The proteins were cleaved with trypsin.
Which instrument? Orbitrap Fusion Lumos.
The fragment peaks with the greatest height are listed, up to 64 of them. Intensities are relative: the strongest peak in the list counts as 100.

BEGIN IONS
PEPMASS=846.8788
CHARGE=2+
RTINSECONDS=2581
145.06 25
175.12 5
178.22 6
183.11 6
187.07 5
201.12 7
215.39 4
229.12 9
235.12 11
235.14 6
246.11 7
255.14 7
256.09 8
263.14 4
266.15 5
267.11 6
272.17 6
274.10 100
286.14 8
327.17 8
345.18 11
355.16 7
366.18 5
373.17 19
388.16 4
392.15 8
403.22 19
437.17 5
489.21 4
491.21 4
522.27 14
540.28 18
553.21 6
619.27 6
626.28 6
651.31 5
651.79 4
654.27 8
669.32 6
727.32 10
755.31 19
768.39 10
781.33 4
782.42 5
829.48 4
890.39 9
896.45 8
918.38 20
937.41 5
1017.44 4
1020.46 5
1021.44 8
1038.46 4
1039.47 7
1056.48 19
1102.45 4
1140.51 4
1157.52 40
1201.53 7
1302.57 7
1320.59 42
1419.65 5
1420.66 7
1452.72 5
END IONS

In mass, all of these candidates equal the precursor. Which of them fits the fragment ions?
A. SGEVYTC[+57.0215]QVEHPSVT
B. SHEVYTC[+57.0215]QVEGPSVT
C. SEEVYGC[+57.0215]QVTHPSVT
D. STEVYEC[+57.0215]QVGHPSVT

A fits best. Per candidate, the matched b and y ions number 12 for A, 1 for B, 2 for C and 2 for D.

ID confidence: 99%
Fragment assignments:
145.06 → b2+
187.07 → int(GE)
201.12 → y2-H2O+
229.12 → int(EV)
235.12 → int(HP)
235.14 → int(VY-CO)
246.11 → a3+
256.09 → b3-H2O+
263.14 → int(VY)
267.11 → int(EH)
274.10 → b3+
286.14 → int(GEV)
345.18 → a4+
355.16 → b4-H2O+
366.18 → int(VEH)
373.17 → b4+
388.16 → int(C[+57.0215]QV)
403.22 → y4+
489.21 → int(TC[+57.0215]QV)
522.27 → y5-H2O+
540.28 → y5+
553.21 → int(YTC[+57.0215]Q)
619.27 → b6-H2O+
651.31 → y6-H2O+
651.79 → y11-H2O++
669.32 → y6+
768.39 → y7+
896.45 → y8+
1038.46 → y9-H2O+
1039.47 → y9-NH3+
1056.48 → y9+
1140.51 → y10-NH3+
1157.52 → y10+
1302.57 → y11-H2O+
1320.59 → y11+
1419.65 → y12+
1420.66 → y12+ 13C